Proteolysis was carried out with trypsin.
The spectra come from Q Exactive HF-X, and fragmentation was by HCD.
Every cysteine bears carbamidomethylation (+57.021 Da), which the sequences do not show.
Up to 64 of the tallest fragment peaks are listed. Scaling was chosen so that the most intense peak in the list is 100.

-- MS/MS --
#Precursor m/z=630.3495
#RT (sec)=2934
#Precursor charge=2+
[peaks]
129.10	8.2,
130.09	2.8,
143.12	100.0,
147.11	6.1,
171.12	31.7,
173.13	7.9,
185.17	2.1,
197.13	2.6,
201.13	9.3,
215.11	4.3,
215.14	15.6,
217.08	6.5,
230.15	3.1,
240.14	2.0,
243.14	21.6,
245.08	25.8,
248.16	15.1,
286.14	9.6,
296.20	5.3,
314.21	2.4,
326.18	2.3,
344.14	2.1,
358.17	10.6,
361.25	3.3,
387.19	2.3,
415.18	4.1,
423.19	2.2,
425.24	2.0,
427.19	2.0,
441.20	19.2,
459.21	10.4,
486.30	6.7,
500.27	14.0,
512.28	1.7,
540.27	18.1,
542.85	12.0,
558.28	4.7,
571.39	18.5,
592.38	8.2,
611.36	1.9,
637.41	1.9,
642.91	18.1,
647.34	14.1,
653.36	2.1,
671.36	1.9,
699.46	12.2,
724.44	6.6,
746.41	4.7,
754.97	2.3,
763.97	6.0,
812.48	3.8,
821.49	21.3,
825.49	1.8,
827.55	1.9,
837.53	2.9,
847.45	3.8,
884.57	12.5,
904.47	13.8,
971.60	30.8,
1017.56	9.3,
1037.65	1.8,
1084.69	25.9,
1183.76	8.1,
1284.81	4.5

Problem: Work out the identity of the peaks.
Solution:
mz,ion
215.14,a2
243.14,b2
500.27,y4
647.34,y5
746.41,y6
847.45,y7
904.47,y8
1017.56,y9

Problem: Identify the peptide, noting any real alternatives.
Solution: IEIGTVFPNNR
Reliability: 0.99